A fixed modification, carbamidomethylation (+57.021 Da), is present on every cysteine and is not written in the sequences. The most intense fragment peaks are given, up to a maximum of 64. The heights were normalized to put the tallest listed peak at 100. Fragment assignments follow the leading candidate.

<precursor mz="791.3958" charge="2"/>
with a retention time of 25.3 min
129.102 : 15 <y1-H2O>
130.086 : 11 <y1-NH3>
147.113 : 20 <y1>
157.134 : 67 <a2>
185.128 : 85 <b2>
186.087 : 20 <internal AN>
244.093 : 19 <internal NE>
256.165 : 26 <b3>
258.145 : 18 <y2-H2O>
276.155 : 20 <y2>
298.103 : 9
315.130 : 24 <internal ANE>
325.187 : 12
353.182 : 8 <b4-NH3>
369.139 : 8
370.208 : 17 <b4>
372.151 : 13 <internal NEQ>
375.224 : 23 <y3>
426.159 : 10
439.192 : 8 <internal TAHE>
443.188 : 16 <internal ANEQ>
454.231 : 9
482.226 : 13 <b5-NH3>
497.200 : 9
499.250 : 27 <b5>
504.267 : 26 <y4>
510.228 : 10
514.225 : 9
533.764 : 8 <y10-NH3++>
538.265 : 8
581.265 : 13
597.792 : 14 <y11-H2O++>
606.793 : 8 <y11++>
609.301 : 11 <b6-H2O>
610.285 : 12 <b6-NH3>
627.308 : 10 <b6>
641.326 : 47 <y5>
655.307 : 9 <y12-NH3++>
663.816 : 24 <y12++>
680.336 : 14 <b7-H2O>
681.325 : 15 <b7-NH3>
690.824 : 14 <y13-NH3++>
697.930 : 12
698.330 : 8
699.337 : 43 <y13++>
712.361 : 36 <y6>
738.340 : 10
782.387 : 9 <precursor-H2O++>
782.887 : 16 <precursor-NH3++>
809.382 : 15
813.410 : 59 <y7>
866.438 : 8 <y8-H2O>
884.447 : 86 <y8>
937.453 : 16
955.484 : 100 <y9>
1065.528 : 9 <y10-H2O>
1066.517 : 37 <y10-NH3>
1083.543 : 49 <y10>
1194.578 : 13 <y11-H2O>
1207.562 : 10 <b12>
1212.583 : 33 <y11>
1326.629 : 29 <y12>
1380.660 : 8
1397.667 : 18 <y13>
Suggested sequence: ALANEQAATAHEVEK
Chance of being right: 0.99
Monoisotopic mass: 1580.7794 Da | Error: -1.5 ppm | Protein's organism: Mus musculus | Peptide ends: one end was not made by the enzyme

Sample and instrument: In terms of species, the sample is from Mus musculus. Proximity labelling study identifying proteins near mitofusin 2: biotinylated proteins from mouse B16F10 melanoma cells stably expressing TurboID-MFN2 were enriched on streptavidin beads and analysed by proteomics. The sample: strain: B16F10; material: cells; genotype: stable expression of TurboID-MFN2; extract: streptavidin pull-down of biotinylated proteins. Enzymatic digestion was performed using trypsin. Setup: Q Exactive, HCD.